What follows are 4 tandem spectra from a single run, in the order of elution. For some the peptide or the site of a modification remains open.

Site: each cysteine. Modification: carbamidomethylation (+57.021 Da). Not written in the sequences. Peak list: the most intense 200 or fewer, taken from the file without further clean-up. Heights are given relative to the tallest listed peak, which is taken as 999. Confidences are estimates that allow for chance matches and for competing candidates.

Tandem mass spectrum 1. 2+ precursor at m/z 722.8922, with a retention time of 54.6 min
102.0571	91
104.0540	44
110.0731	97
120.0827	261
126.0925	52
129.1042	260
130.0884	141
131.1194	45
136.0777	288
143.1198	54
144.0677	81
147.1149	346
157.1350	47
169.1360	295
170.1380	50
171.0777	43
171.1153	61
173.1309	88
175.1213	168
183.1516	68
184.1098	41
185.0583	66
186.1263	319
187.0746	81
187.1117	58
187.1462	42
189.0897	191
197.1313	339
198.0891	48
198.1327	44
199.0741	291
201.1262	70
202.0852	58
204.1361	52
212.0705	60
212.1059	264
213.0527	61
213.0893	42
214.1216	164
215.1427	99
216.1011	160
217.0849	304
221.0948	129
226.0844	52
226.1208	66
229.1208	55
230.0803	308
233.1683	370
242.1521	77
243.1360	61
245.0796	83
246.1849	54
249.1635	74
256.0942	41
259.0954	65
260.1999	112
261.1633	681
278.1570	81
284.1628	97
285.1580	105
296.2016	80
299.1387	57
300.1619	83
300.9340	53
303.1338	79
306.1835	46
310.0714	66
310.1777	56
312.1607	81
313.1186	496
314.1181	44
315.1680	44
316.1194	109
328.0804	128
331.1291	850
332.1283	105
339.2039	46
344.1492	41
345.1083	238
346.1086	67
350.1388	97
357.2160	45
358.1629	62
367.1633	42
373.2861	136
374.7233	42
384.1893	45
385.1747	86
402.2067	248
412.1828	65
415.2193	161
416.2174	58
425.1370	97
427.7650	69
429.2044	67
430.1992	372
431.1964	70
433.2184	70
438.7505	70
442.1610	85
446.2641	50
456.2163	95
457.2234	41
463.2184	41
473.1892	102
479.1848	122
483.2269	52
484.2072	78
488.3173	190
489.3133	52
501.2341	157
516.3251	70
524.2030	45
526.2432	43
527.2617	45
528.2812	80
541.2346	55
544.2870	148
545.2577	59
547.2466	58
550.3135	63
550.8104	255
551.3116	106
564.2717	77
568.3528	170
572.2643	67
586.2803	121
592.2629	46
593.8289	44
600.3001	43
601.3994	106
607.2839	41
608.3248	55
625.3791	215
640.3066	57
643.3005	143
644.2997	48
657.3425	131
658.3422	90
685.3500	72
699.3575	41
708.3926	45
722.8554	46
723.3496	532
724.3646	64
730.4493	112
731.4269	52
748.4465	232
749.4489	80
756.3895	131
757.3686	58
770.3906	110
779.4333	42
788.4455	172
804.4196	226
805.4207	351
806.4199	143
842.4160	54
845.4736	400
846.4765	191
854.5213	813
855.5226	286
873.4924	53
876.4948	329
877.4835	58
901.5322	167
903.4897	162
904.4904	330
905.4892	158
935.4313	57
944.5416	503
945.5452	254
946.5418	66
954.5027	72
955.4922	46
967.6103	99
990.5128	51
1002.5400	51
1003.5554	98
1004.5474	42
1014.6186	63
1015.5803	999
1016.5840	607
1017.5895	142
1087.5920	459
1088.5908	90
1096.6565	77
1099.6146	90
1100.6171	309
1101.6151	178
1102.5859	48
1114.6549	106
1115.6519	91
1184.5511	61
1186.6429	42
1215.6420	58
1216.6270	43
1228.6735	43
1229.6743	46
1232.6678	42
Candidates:
1. N[Deamidated]TNVAVDEIDLIK, 0.80
2. NTN[Deamidated]VAVDEIDLIK, 0.20
The doubt is over which residue is modified.
Source protein: Large ribosomal subunit protein bL25 (ctc, A0A1D2L6R4)
Ions assigned, assuming the first: 147.1149 y1, 260.1999 y2, 373.2861 y3, 488.3173 y4, 601.3994 y5, 730.4493 y6, 845.4736 y7, 944.5416 y8, 1015.5803 y9, 1114.6549 y10, 217.0849 b2, 331.1291 b3, 430.1992 b4, 501.2341 b5, 129.1042 y1-H2O, 130.0884 y1-NH3, 357.2160 y6-NH3^2+, 199.0741 b2-H2O, 313.1186 b3-H2O, 483.2269 b5-H2O, 484.2072 b5-NH3, 189.0897 a2, 303.1338 a3, 402.2067 a4, 285.1580 internal NVA, 315.1680 internal TNV, 344.1492 internal VDE, 358.1629 internal DEI, 102.0571 immonium E, 846.4765 y7 iso1, 945.5452 y8 iso1, 946.5418 y8 iso2, 1016.5840 y9 iso1, 1017.5895 y9 iso2, 1115.6519 y10 iso1

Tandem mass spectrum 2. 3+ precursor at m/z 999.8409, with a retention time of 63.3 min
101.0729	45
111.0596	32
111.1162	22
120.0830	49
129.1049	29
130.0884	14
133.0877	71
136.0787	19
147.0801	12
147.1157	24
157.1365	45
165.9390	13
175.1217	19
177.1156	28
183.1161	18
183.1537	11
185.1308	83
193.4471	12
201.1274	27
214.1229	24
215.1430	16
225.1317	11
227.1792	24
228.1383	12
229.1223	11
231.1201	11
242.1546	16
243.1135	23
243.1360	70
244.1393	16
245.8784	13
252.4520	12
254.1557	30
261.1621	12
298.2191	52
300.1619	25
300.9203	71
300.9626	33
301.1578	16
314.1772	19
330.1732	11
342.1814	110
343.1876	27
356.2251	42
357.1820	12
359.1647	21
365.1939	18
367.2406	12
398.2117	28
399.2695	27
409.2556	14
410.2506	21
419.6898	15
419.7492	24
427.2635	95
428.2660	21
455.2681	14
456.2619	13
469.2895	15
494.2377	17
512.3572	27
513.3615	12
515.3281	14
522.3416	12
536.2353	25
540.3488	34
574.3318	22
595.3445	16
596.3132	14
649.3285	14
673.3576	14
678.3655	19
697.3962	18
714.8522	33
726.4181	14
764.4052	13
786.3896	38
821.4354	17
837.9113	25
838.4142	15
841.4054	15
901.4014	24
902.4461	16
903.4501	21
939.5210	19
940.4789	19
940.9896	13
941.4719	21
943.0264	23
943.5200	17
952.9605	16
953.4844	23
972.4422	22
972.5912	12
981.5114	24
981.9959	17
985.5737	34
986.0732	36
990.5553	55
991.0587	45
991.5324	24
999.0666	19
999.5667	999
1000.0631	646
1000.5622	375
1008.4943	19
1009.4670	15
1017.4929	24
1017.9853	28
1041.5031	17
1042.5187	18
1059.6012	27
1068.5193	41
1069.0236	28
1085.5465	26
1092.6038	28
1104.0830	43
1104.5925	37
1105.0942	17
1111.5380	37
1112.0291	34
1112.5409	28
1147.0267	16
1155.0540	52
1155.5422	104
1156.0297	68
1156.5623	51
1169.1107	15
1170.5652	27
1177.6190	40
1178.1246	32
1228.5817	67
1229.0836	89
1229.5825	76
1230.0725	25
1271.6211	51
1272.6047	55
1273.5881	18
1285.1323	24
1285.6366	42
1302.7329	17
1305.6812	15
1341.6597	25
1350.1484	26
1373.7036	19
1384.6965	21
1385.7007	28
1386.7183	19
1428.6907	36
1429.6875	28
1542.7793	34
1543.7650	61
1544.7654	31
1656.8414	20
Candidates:
1. ALLELFSSTETEFVSGQAIADHLNCSR at M+2, 0.90
Cleavages seen: 20 of 26; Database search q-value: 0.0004; Source protein: Bifunctional ligase/repressor BirA (birA, A0A1D2KUW8)
Ions assigned: 175.1217 y1, 536.2353 y4, 649.3285 y5, 786.3896 y6, 901.4014 y7, 972.4422 y8, 1085.5465 y9, 1156.5623 y10, 1341.6597 y12, 1428.6907 y13, 714.8522 y13^2+, 837.9113 y15^2+, 902.4461 y16^2+, 952.9605 y17^2+, 1017.4929 y18^2+, 1111.5380 y20^2+, 1155.0540 y21^2+, 1228.5817 y22^2+, 1285.1323 y23^2+, 185.1308 b2, 298.2191 b3, 427.2635 b4, 540.3488 b5, 1068.5193 y9-NH3, 1656.8414 y15-H2O, 1008.4943 y18-H2O^2+, 409.2556 b4-H2O, 522.3416 b5-H2O, 157.1365 a2, 101.0729 immonium Q, 120.0830 immonium F, 428.2660 b4 iso1, 838.4142 y15^2+ iso1, 1229.0836 y22^2+ iso1, 1229.5825 y22^2+ iso2, 1285.6366 y23^2+ iso1, 1429.6875 y13 iso1

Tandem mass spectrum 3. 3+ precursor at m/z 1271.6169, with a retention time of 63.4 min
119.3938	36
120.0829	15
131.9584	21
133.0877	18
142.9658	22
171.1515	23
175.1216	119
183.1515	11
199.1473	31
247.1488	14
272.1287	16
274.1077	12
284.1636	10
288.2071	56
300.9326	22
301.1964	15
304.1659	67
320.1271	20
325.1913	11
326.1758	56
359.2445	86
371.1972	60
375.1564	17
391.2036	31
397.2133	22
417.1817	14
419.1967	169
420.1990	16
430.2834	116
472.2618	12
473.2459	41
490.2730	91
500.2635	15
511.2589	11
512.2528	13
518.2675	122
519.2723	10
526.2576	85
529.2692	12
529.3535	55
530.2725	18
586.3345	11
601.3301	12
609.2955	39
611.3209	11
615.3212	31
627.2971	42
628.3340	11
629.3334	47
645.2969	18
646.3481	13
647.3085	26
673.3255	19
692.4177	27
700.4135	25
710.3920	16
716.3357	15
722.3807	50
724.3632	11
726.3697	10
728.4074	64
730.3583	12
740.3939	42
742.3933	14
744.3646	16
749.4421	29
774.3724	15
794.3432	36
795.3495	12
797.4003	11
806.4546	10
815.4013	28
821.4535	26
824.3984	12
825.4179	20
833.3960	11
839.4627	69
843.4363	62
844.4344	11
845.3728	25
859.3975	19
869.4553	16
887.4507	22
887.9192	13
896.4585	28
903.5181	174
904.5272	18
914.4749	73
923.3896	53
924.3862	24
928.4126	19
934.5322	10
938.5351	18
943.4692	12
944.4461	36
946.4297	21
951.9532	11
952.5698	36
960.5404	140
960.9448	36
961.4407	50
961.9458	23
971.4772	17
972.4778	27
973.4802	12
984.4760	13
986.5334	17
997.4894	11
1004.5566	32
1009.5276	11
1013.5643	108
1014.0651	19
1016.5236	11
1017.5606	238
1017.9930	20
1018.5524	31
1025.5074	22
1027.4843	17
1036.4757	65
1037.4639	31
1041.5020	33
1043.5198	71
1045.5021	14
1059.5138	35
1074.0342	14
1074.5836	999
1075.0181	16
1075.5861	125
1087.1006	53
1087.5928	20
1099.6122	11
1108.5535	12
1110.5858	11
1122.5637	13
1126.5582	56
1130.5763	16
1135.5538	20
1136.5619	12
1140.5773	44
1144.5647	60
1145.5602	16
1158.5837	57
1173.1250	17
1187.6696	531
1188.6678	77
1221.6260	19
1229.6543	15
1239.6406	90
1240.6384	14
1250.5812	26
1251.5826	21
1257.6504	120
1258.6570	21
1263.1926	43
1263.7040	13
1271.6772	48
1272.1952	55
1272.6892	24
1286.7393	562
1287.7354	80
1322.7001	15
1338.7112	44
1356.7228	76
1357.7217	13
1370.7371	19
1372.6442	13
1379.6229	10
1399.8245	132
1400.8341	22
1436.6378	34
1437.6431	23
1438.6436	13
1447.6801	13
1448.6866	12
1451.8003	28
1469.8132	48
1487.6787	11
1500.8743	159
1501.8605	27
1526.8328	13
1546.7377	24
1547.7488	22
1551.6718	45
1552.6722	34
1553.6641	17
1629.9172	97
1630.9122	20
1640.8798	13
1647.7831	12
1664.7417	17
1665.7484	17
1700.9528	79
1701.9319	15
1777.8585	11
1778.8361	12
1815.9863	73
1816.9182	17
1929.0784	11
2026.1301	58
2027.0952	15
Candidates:
1. STLSSAVMGHPSYEVTSGEILLDGEDVLEM[Oxidation]EVDER at M+2, 0.90
Cleavages seen: 21 of 34; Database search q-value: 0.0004; Source protein: Fe-S cluster assembly ATPase SufC (sufC, A0A291KH10)
Ions assigned: 175.1216 y1, 304.1659 y2, 419.1967 y3, 518.2675 y4, 647.3085 y5, 794.3432 y6, 923.3896 y7, 1036.4757 y8, 1135.5538 y9, 1250.5812 y10, 1379.6229 y11, 1436.6378 y12, 1551.6718 y13, 1664.7417 y14, 1777.8585 y15, 646.3481 b7, 971.4772 b10, 1447.6801 b14, 1546.7377 b15, 1647.7831 b16, 824.3984 b16^2+, 960.9448 b19^2+, 1074.0342 b21^2+, 1130.5763 b22^2+, 972.4778 y8-CH4SO, 1372.6442 y12-CH4SO, 1487.6787 y13-CH4SO, 284.1636 b3-H2O, 371.1972 b4-H2O, 529.2692 b6-H2O, 628.3340 b7-H2O, 815.4013 b16-H2O^2+, 951.9532 b19-H2O^2+, 420.1990 y3 iso1, 519.2723 y4 iso1, 530.2725 b6-H2O iso1, 629.3334 b7-H2O iso1, 795.3495 y6 iso1, 924.3862 y7 iso1, 961.4407 b19^2+ iso1, 961.9458 b19^2+ iso2, 973.4802 y8-CH4SO iso1, 1136.5619 y9 iso1, 1251.5826 y10 iso1, 1437.6431 y12 iso1, 1438.6436 y12 iso2, 1448.6866 b14 iso1, 1547.7488 b15 iso1, 1552.6722 y13 iso1, 1553.6641 y13 iso2, 1665.7484 y14 iso1

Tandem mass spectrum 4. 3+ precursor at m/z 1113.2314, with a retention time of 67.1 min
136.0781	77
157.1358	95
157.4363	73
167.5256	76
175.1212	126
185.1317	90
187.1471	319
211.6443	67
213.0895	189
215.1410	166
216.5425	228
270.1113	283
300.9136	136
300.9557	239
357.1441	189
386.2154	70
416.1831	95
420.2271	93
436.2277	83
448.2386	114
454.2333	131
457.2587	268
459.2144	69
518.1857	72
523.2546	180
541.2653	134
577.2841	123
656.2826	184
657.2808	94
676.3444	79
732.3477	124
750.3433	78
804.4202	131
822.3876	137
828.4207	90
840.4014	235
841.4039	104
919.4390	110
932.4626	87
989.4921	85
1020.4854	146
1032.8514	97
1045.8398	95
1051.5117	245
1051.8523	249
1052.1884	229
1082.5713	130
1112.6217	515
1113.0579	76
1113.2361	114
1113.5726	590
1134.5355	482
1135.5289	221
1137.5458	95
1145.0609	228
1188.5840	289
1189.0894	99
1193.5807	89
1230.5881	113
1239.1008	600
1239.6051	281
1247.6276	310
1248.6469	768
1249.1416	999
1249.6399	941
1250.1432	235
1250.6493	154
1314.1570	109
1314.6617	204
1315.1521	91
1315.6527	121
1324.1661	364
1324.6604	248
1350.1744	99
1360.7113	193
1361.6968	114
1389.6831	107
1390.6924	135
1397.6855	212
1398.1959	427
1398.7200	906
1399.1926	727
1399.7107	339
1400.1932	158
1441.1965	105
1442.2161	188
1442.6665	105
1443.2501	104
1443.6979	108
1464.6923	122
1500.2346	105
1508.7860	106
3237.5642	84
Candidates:
1. LAGPDSPAMPFASSIEKEFLINTDQVEAAMR at M+2, 0.90
Cleavages seen: 15 of 30; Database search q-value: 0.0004; Source protein: Alpha-ketoacid dehydrogenase subunit beta (CNY62_01965, A0A1D2K762)
Ions assigned: 175.1212 y1, 448.2386 y4, 577.2841 y5, 676.3444 y6, 804.4202 y7, 919.4390 y8, 1020.4854 y9, 1134.5355 y10, 1247.6276 y11, 1360.7113 y12, 1248.6469 y22^2+, 1314.1570 y23^2+, 1398.1959 y25^2+, 185.1317 b2, 454.2333 b5, 541.2653 b6, 840.4014 b9, 1230.5881 y11-NH3, 1389.6831 y25-NH3^2+, 436.2277 b5-H2O, 523.2546 b6-H2O, 822.3876 b9-H2O, 1137.5458 b12-H2O, 157.1358 a2, 270.1113 internal GPD, 357.1441 internal GPDS, 841.4039 b9 iso1, 1135.5289 y10 iso1, 1249.1416 y22^2+ iso1, 1249.6399 y22^2+ iso2, 1250.1432 y22^2+ iso3, 1314.6617 y23^2+ iso1, 1315.1521 y23^2+ iso2, 1315.6527 y23^2+ iso3

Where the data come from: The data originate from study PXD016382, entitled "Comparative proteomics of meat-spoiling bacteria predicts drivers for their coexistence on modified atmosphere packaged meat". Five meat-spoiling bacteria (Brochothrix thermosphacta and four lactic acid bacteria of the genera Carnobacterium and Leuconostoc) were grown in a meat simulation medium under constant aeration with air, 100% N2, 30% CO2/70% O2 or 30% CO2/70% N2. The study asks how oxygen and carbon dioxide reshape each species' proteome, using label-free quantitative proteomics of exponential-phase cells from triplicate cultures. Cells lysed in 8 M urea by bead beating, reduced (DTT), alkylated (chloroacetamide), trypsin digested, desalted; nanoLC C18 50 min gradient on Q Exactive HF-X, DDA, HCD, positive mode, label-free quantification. The sample: material: bacterial cells; medium: meat simulation medium; time: exponential growth phase. Peptides were produced with trypsin as the protease. Instrument and fragmentation method: Q Exactive HF-X, HCD.